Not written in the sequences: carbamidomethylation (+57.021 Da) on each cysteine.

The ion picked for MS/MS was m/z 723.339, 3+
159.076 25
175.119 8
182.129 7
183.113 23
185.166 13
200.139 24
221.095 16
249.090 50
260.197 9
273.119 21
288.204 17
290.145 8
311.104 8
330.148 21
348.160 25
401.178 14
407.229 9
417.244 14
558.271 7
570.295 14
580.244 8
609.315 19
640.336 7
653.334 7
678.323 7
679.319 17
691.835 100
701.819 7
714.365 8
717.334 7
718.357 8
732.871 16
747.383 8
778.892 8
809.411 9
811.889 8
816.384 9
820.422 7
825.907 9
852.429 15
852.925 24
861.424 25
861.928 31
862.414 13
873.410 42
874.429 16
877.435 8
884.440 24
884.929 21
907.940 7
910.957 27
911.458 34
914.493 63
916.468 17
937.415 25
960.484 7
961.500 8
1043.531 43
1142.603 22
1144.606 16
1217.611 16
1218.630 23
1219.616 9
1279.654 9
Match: TGNQFERPTTVGYM[+15.9949]YM[+15.9949]LK - probable, 90%
Modifications: oxidation on M14 and oxidation on M16
Theoretical neutral mass: 2167.0078 Da
Bonds covered: 8 of 17
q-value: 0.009
Source protein: DNA-directed RNA polymerase subunit beta (rpoB, Q51561)
Location: 1232-1249
Neutral mass: 2166.995 Da
Marked peaks:
159.076 25 b2
175.119 8 ?
182.129 7 ?
183.113 23 ?
185.166 13 ?
200.139 24 ?
221.095 16 ?
249.090 50 ?
260.197 9 y2
273.119 21 b3
288.204 17 ?
290.145 8 ?
311.104 8 ?
330.148 21 ?
348.160 25 ?
401.178 14 b4
407.229 9 y3
417.244 14 ?
558.271 7 ?
570.295 14 y4
580.244 8 ?
609.315 19 ?
640.336 7 ?
653.334 7 y5-CH4SO
678.323 7 ?
679.319 17 ?
691.835 100 ?
701.819 7 ?
714.365 8 ?
717.334 7 y5
718.357 8 ?
732.871 16 ?
747.383 8 ?
778.892 8 ?
809.411 9 ?
811.889 8 ?
816.384 9 ?
820.422 7 ?
825.907 9 ?
852.429 15 ?
852.925 24 ?
861.424 25 ?
861.928 31 ?
862.414 13 ?
873.410 42 ?
874.429 16 ?
877.435 8 ?
884.440 24 ?
884.929 21 ?
907.940 7 ?
910.957 27 ?
911.458 34 ?
914.493 63 ?
916.468 17 ?
937.415 25 y7
960.484 7 ?
961.500 8 ?
1043.531 43 ?
1142.603 22 ?
1144.606 16 ?
1217.611 16 ?
1218.630 23 ?
1219.616 9 ?
1279.654 9 ?

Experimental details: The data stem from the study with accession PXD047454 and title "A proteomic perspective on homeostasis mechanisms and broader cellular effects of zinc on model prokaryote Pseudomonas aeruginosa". Origin (species): Pseudomonas aeruginosa PAO1. Sample details: material: cells; medium: M9 minimal medium; time: 16 h (mid-log phase). enzyme=trypsin. The instrument in this experiment was Q Exactive.